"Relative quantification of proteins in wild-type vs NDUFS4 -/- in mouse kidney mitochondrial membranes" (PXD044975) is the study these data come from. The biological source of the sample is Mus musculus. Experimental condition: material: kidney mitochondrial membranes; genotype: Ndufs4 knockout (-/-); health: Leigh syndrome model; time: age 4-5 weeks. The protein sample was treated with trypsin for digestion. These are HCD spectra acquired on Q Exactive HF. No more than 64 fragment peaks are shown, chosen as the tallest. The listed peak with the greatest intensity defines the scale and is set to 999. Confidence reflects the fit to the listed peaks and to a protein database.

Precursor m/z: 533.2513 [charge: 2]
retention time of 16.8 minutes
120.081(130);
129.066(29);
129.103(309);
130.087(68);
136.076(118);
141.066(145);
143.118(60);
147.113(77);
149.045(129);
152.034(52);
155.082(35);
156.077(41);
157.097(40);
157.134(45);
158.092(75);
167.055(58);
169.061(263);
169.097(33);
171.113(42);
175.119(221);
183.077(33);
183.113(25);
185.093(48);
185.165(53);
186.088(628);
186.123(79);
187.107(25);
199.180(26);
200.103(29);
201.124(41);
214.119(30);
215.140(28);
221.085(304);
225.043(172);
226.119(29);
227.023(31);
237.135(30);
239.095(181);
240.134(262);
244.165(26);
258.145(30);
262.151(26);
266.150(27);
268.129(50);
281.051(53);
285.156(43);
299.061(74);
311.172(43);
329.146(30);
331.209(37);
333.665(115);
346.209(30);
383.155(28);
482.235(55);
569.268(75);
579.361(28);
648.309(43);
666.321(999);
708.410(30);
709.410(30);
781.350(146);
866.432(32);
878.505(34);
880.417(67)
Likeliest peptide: ANVDPSSGYR, probability 99%
Modifications: none
Molecular formula: C44H68N14O17
Mass error: -0.6 ppm
Intensity explained: 51%
Backbone bonds with an ion: 6 of 9
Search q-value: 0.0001
Protein: Short/branched chain specific acyl-CoA dehydrogenase, mitochondrial (Acadsb, Q9DBL1)
Protein positions: 221-230
Peptide ends: one end was not made by the enzyme
Stretches of unproven order: A1-N2, S7-Y9
Ions assigned:
120.081(130) ?;
129.066(29) ?;
129.103(309) ?;
130.087(68) ?;
136.076(118) immonium Y;
141.066(145) ?;
143.118(60) ?;
147.113(77) ?;
149.045(129) ?;
152.034(52) ?;
155.082(35) ?;
156.077(41) ?;
157.097(40) internal PS-CO;
157.134(45) ?;
158.092(75) a2;
167.055(58) ?;
169.061(263) b2-NH3;
169.097(33) ?;
171.113(42) ?;
175.119(221) y1;
183.077(33) ?;
183.113(25) ?;
185.093(48) internal PS;
185.165(53) ?;
186.088(628) b2;
186.123(79) internal NV-CO;
187.107(25) ?;
199.180(26) ?;
200.103(29) ?;
201.124(41) ?;
214.119(30) internal NV;
215.140(28) ?;
221.085(304) ?;
225.043(172) ?;
226.119(29) ?;
227.023(31) ?;
237.135(30) ?;
239.095(181) ?;
240.134(262) ?;
244.165(26) ?;
258.145(30) ?;
262.151(26) ?;
266.150(27) ?;
268.129(50) b3-NH3;
281.051(53) ?;
285.156(43) b3;
299.061(74) ?;
311.172(43) ?;
329.146(30) internal NVD;
331.209(37) ?;
333.665(115) y6^2;
346.209(30) ?;
383.155(28) b4-NH3;
482.235(55) y4;
569.268(75) y5;
579.361(28) ?;
648.309(43) y6-H2O;
666.321(999) y6;
708.410(30) ?;
709.410(30) ?;
781.350(146) y7;
866.432(32) ?;
878.505(34) ?;
880.417(67) y8